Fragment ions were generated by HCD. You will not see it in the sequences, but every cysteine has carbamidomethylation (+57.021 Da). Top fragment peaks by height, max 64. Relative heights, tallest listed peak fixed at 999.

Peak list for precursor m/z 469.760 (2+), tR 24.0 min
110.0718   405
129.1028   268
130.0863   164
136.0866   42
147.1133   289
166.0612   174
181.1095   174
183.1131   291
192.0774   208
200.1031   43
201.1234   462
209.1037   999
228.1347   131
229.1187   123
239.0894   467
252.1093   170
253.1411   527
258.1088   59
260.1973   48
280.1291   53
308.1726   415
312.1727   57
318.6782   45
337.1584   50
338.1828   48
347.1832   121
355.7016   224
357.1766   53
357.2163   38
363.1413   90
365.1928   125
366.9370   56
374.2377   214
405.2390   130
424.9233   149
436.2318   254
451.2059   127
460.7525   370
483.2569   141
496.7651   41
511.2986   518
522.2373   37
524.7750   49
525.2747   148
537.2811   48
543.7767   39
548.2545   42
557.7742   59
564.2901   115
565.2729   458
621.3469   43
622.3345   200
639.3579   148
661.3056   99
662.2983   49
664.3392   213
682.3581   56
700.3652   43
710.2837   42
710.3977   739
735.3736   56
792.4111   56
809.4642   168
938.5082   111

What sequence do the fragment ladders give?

The precursor sits at m/z 469.760 with charge 2+, so the neutral mass is 937.505 Da.

The y series goes from the C-terminus, and its starting value is water plus a proton (19.018):
y1 147.1133: +128.0955 = K
y2 260.1973: +113.0840 = L/I
y3 374.2377: +114.0404 = N
y4 511.2986: +137.0609 = H
y5 639.3579: +128.0593 = Q
y6 710.3977: +71.0398 = A
y7 809.4642: +99.0665 = V
The last y ion falls 129.05 short of MH+, which corresponds to E

Start at 1.007 (a proton) and follow the b series from the N-terminus:
b2 229.1187: +228.1114 = a gap that could be D + L/I, or E + V, or M + P
b? 565.2729: +336.1542 = unidentified residues
From the last b ion to the whole peptide (MH+ - H2O): 355.23 = unidentified residues

Match: EVAQHNLK, calculated mass 937.498 Da. The ladders do not distinguish L from I.

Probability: 90%
Labelled peaks:
m/z 147.1133: y1
m/z 260.1973: y2
m/z 374.2377: y3
m/z 511.2986: y4
m/z 639.3579: y5
m/z 710.3977: y6
m/z 355.7016: y6 2+
m/z 809.4642: y7
m/z 405.2390: y7 2+
m/z 229.1187: b2
m/z 565.2729: b5
m/z 129.1028: y1-H2O
m/z 130.0863: y1-NH3
m/z 357.2163: y3-NH3
m/z 622.3345: y5-NH3
m/z 661.3056: b6-H2O
m/z 201.1234: a2
m/z 537.2811: a5
m/z 460.7525: precursor-H2O 2+
m/z 938.5082: precursor
m/z 200.1031: int(AQ)
m/z 228.1347: int(NL)
m/z 252.1093: int(HN)
m/z 365.1928: int(HNL)
m/z 436.2318: int(VAQH)
m/z 451.2059: int(AQHN)
m/z 110.0718: immonium H